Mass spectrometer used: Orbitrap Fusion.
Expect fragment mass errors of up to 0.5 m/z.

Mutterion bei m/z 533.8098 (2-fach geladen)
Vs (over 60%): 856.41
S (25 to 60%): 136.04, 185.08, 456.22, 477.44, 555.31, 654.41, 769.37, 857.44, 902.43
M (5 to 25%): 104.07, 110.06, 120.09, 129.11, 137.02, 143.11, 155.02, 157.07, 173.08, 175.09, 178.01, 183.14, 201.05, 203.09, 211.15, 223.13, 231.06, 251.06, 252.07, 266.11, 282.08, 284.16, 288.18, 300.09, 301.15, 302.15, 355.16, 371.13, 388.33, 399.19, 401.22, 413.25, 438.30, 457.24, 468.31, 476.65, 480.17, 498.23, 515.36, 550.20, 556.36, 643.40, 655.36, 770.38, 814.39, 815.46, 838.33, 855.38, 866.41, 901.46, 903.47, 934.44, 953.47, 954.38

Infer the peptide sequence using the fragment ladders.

The precursor ion (m/z 533.8098, charge 2+) has a neutral mass of 1065.605 Da.

Start at 19.018 (water plus a proton) and follow the y series from the C-terminus:
y(n) 185.08: +166.06 = an unassigned stretch
y(n) 284.16: +99.08 = V
y(n) 355.16: +71.00 = A
y(n) 456.22: +101.06 = T
y(n) 555.31: +99.09 = V
y(n) 654.41: +99.10 = V
y(n) 769.37: +114.96 = D
y(n) 856.41: +87.04 = S
y(n) 953.47: +97.06 = P
Gap between the last y ion and the whole peptide (MH+): 113.14 = L/I

b ladder as read from the N-terminus, with a proton (1.007) as the base:
b2 211.15: +210.14 = a gap that could be L/I + P
b4 413.25: +202.10 = a gap that could be A + M, or D + S, or T + T

These steps get as far as LPSDVVTAV[166.06 Da], leaving the gaps open. I and L are not distinguished.

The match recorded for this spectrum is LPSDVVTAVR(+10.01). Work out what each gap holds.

R(+10.01) weighs 166.109, for the gap of 166.06.
The peptide's calculated mass is 1065.606 Da.

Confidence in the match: confident
Matched peaks:
185.08 → y1+ +R(+10.01)
284.16 → y2+ +V
355.16 → y3+ +A
456.22 → y4+ +T
555.31 → y5+ +V
654.41 → y6+ +V
769.37 → y7+ +D
856.41 → y8+ +S
953.47 → y9+ +P
477.44 → y9++
211.15 → b2+ +LP
413.25 → b4+ +SD
266.11 → y2-H2O+
438.30 → y4-H2O+
838.33 → y8-H2O+
468.31 → y9-H2O++
183.14 → a2+
457.24 → y4+ isotope
556.36 → y5+ isotope
655.36 → y6+ isotope
770.38 → y7+ isotope
857.44 → y8+ isotope
954.38 → y9+ isotope